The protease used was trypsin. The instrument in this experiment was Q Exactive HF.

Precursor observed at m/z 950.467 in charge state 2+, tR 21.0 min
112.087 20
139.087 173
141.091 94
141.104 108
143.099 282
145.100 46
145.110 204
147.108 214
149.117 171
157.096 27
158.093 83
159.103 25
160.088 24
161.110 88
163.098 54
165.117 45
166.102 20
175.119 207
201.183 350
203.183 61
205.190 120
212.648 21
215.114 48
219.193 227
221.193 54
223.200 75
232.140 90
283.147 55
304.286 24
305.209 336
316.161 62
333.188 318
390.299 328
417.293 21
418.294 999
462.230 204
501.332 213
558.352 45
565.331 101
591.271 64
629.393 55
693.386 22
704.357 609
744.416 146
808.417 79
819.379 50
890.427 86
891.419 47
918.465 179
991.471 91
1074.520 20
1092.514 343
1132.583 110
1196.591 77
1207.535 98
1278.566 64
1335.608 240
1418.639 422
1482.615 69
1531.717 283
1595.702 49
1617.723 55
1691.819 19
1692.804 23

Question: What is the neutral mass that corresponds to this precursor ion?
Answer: First m/z − 1.00728, then × 2: 1898.919 Da.

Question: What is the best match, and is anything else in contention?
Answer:
1) [+304.2054]-IM[+15.9949]GADTTADLEETGR | confident

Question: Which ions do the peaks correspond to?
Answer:
m/z 418.294: b_1
m/z 704.357: y_6
m/z 1418.639: y_14-CH4SO
m/z 1092.514: y_10
m/z 305.209: cleaved tag
m/z 390.299: a_1
m/z 333.188: y_3
m/z 1335.608: y_13
m/z 501.332: b_2-CH4SO
m/z 175.119: y_1
m/z 462.230: y_4
m/z 918.465: parent-CH4SO^2
m/z 744.416: b_5-CH4SO
m/z 1132.583: b_9-CH4SO
m/z 565.331: b_2
m/z 1207.535: y_11
m/z 991.471: y_9
m/z 232.140: y_2
m/z 890.427: y_8
m/z 158.093: y_1-NH3
m/z 808.417: b_5
m/z 1196.591: b_9
m/z 1482.615: y_14
m/z 1278.566: y_12
m/z 591.271: y_5
m/z 316.161: y_3-NH3
m/z 629.393: b_4-CH4SO
m/z 819.379: y_7
m/z 215.114: y_2-NH3
m/z 558.352: b_3-CH4SO
m/z 693.386: b_4
m/z 1074.520: y_10-H2O
m/z 112.087: immonium R-NH3

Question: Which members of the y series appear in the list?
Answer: y1, y2, y3, y4, y5, y6, y7, y8, y9, y10, y11, y12, y13 and y14.